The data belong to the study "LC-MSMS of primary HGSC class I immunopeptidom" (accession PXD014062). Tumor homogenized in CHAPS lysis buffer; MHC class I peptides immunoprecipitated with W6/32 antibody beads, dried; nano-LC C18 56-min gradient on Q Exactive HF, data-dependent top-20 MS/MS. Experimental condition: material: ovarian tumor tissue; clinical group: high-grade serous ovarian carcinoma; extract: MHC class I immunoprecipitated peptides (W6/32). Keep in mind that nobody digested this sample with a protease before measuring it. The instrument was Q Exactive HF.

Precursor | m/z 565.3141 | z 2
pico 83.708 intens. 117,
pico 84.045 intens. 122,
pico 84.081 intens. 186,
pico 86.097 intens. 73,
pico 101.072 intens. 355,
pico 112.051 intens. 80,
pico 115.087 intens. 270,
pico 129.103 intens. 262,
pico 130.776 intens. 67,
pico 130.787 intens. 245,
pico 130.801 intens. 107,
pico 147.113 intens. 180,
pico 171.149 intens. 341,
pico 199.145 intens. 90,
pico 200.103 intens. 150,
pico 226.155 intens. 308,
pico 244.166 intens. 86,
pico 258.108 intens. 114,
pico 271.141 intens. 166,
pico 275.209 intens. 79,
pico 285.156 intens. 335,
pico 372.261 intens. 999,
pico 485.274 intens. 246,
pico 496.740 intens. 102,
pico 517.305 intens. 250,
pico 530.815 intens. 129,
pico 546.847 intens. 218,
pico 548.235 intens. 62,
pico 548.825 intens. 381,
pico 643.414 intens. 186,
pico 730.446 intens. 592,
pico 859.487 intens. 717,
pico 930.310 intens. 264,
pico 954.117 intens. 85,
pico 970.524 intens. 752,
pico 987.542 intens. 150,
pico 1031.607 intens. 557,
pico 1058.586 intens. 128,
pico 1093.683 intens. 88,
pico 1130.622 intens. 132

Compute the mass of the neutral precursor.
The calculation (m/z − 1.00728) × 2 returns 1128.614 Da.

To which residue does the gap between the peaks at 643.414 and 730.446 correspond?
For a gap of 87.032, the match is serine (S), with residue mass 87.032.

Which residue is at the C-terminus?
Lysine, symbol K.

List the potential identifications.
AAQESGTIPKK
Confidence: almost certain, 99%
Alternatives: none

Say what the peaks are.
372.261 (y3), 970.524 (y9-NH3), 859.487 (y8), 730.446 (y7), 101.072 (imm Q), 226.155 (int. PK), 115.087 (a2), 129.103 (y1-H2O), 485.274 (y9-H2O++), 84.081 (imm K-NH3), 643.414 (y6), 147.113 (y1), 271.141 (b3), 200.103 (int. AQ), 987.542 (y9), 1058.586 (y10), 84.045 (imm E-H2O), 258.108 (int. QE), 275.209 (y2), 86.097 (imm L/I)

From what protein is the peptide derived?
Alkyldihydroxyacetonephosphate synthase, peroxisomal (AGPS, O00116), residues 76 to 86.

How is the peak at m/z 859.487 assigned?
For m/z 859.487, the assignment is y8: the last 8 residues (ESGTIPKK), charge 1+.

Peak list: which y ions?
y1, y2, y3, y6, y7, y8, y9 and y10.